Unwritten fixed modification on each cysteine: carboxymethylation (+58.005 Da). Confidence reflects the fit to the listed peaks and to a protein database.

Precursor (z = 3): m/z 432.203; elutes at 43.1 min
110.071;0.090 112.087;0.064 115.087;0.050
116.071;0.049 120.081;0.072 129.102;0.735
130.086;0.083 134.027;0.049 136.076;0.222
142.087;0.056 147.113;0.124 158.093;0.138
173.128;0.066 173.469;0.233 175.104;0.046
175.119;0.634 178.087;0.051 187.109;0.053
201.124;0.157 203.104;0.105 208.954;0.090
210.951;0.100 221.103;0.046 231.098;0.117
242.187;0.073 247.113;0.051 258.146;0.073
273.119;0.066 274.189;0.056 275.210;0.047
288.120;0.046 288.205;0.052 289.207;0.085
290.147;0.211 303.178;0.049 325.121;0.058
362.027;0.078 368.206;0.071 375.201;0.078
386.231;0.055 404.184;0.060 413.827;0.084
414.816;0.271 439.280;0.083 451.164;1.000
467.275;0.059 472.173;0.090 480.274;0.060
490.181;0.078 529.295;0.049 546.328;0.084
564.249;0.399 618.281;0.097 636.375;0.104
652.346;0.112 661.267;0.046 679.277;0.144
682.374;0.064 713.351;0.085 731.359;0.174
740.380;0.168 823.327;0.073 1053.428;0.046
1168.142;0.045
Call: LKTEGSDLCDR, probability 98%
PTMs: only the fixed ones | Source protein: Dolichyl-diphosphooligosaccharide--protein glycosyltransferase subunit 1 (RPN1, P04843) | Protein positions: 537-547 | Residues whose order the peaks leave open: L1-K2, T3-E4
Fragment ions:
  451.164 y3
  175.119 y1
  564.249 y4
  290.147 y2
  731.359 b7
  679.277 y5
  158.093 y1-NH3
  713.351 b7-H2O
  823.327 y7
  242.187 b2
  273.119 y2-NH3
  112.087 imm R-NH3
  529.295 b5
  1053.428 y9
  288.120 int. TEG
  661.267 y5-H2O

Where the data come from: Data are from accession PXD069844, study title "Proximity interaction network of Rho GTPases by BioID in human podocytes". The sample originates from Homo sapiens. Conditions of this sample: material: immortalized podocytes, streptavidin pulldown; treatment: BioID bait Cdc42; genotype: wild type. The proteins were cleaved with trypsin. What were the spectra measured on? Orbitrap Fusion.